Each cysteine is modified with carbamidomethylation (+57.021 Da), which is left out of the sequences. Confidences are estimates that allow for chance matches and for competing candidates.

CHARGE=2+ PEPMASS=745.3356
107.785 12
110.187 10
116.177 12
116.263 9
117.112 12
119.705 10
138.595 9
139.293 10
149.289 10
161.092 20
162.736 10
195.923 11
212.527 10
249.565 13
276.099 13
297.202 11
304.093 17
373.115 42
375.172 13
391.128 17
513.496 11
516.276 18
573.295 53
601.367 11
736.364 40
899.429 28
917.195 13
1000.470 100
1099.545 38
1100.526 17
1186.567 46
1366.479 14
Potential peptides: {"(+42.01)-TCSVTYYGPSGQK": "secure"}
Molecular formula: C64H96N16O23S
Theoretical neutral mass: 1488.6555 Da
Mass error: +0.8 ppm
Intensity explained: 62%
Species: Homo sapiens
Precursor neutral mass: 1488.657 Da
Order taken from the database: T1-C2, P9-K13
Fragment assignments: 276.099 is a2; 304.093 is b2; 373.115 is b3-H2O; 391.128 is b3; 516.276 is y5; 573.295 is y6; 736.364 is y7; 899.429 is y8; 1000.470 is y9; 1099.545 is y10; 1186.567 is y11

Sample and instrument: The sample comes from Homo sapiens. Precursors were fragmented using HCD.